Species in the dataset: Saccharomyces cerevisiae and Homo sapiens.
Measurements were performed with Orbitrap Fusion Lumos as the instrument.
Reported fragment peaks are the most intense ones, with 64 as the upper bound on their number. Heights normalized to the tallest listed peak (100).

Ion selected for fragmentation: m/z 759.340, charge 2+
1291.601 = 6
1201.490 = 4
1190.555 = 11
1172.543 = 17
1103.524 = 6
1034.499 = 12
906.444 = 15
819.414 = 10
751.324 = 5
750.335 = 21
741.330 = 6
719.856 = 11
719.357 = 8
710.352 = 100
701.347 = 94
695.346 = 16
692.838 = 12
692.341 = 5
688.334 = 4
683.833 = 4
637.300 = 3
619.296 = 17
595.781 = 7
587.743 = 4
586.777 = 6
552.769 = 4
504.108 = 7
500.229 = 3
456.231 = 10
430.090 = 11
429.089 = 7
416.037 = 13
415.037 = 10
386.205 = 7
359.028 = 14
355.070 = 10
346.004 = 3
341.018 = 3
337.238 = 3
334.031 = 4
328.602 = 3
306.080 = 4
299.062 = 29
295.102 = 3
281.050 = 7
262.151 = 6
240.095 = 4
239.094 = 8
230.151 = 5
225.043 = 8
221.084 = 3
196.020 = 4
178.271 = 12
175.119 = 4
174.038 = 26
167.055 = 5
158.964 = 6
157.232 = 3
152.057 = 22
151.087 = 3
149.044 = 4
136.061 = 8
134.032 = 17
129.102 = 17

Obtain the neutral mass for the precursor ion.
Mass (neutral) 1516.665 Da, computed as (m/z − 1.00728) × 2.

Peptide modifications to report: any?
Yes. To report: phosphorylation on S4.

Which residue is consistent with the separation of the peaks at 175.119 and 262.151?
The interval measures 87.032 and matches serine (S), residue mass 87.032.

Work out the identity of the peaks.
175.119 y1 | 262.151 y2 | 456.231 y4 | 619.296 y5 | 819.414 y7 | 906.444 y8 | 1034.499 y9 | 1201.490 y10 | 230.151 b2 | 1103.524 y10-H3PO4 | 1190.555 y11-H3PO4 | 595.781 y11-H3PO4++ | 1291.601 y12-H3PO4 | 386.205 b4-H3PO4 | 710.352 precursor-H3PO4++ | 750.335 precursor-H2O++

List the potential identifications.
KTSS[Phospho]QSSIYGHSR (95%)

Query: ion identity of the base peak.
The signal at m/z 710.352 is annotated precursor-H3PO4++: the whole peptide after loss of phosphoric acid.

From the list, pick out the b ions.
b2.